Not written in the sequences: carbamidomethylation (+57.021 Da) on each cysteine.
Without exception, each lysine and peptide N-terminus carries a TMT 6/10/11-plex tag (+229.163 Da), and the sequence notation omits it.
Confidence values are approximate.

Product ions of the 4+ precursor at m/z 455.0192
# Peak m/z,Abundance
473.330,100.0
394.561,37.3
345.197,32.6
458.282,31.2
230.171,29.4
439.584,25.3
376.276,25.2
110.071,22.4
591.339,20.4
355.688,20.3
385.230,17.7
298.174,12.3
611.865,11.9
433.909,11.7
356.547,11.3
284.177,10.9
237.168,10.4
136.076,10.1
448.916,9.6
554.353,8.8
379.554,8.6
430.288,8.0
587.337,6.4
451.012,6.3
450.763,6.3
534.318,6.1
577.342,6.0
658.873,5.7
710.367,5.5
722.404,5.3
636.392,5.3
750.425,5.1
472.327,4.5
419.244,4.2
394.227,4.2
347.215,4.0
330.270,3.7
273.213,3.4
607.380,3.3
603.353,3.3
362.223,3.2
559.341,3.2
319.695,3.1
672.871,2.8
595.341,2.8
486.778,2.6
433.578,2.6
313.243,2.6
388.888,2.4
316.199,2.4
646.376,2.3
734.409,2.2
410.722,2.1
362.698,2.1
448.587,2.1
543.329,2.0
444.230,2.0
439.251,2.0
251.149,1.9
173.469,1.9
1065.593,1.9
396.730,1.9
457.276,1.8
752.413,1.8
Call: DIHDKNYPK, probability 99%
Elemental formula: C74[13C]12H136N17[15N]3O22
Precursor mass error: +1.4 ppm
Bonds covered: 8 of 8
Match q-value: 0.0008
Protein's organism: Chlamydomonas reinhardtii
Order taken from the database: none
Identified fragments: 376.276 y1, 473.330 y2, 237.168 y2^2, 636.392 y3, 554.353 y5^2, 611.865 y6^2, 345.197 b1, 458.282 b2, 595.341 b3, 298.174 b3^2, 710.367 b4, 355.688 b4^2, 534.318 b5^2, 356.547 b5^3, 591.339 b6^2, 394.561 b6^3, 672.871 b7^2, 448.916 b7^3, 603.353 y6-17^2, 430.288 a2, 450.763 precursor-17^4, 251.149 internal-IH, 587.337 internal-DKN, 110.071 imm(H), 136.076 imm(Y), 230.171 whole tag, 451.012 precursor-17^4 M+1

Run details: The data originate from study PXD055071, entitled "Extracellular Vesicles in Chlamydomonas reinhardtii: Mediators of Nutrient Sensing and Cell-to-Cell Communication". Sample species: Chlamydomonas reinhardtii. The digesting enzyme was trypsin. Spectra were acquired by HCD fragmentation; the instrument was Orbitrap Fusion.